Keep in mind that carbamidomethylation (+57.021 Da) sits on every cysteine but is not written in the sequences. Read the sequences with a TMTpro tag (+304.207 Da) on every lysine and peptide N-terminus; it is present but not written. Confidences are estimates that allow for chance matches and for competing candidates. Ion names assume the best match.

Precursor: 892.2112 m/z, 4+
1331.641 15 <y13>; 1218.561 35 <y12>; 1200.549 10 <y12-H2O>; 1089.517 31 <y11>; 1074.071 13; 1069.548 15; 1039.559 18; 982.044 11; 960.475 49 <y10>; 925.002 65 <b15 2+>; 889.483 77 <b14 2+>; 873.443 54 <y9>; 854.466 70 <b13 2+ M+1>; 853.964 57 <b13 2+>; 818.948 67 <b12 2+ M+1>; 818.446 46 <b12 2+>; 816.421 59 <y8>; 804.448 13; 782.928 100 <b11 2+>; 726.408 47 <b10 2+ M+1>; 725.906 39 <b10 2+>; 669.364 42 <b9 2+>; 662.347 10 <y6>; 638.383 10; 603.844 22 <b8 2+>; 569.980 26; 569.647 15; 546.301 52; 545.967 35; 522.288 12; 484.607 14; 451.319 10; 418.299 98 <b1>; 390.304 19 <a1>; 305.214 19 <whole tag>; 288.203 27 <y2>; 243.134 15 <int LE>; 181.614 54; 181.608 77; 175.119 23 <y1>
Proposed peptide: LPPPRPEDMLNAAAALDSALEESGPGSTGELR
Match probability: 99%
PTMs: only the fixed ones
Calculated mass: 3564.8055 Da
Error: +2.9 ppm
Matched intensity: 74%
Cleavages seen: 18 of 31
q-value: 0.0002
Protein match: Uncharacterized protein C14orf93 (C14orf93, Q9H972)
Location: 246-277
Taxon: Homo sapiens
Residues the ladder does not order: P2-D8, L16-A19, P25-G26, S27-E30

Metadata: Origin (species): Homo sapiens. The sample: material: Merkel cell carcinoma cells. Proteolytic enzyme: trypsin. Fragmentation: HCD; instrument: Orbitrap Eclipse.